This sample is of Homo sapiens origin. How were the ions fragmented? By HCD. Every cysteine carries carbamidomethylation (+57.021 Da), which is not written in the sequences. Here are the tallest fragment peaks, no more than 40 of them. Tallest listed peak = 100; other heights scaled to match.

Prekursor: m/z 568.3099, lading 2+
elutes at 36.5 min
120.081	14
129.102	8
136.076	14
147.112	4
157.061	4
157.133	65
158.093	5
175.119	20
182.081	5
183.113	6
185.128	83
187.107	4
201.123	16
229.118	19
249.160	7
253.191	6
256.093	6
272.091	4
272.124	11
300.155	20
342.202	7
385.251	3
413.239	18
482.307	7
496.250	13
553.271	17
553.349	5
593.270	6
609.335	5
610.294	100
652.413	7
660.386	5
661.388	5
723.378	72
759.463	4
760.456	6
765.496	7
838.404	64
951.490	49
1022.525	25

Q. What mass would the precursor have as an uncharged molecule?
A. The m/z less the proton mass (1.00728), all multiplied by 2, is 1134.605 Da.

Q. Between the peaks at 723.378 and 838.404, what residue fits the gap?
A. Difference 115.026, in line with aspartate (D) (residue mass 115.027).

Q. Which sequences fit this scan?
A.
  IALDLGGSSFR	99%

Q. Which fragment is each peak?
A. 120.081 -> immonium F, 157.133 -> a2, 158.093 -> y1-NH3, 175.119 -> y1, 185.128 -> b2, 201.123 -> internal LD-CO, 229.118 -> internal LD, 300.155 -> internal ALD, 342.202 -> internal LDL, 413.239 -> b4, 496.250 -> y4, 553.271 -> y5, 593.270 -> y6-NH3, 610.294 -> y6, 723.378 -> y7, 838.404 -> y8, 951.490 -> y9, 1022.525 -> y10

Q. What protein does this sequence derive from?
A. Hexokinase-1 (HK1, P19367), residues 81 to 91.

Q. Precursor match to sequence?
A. Using the theoretical m/z of 568.3089, one obtains an error of +1.7 ppm.

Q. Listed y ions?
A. y1, y4, y5, y6, y7, y8, y9 and y10.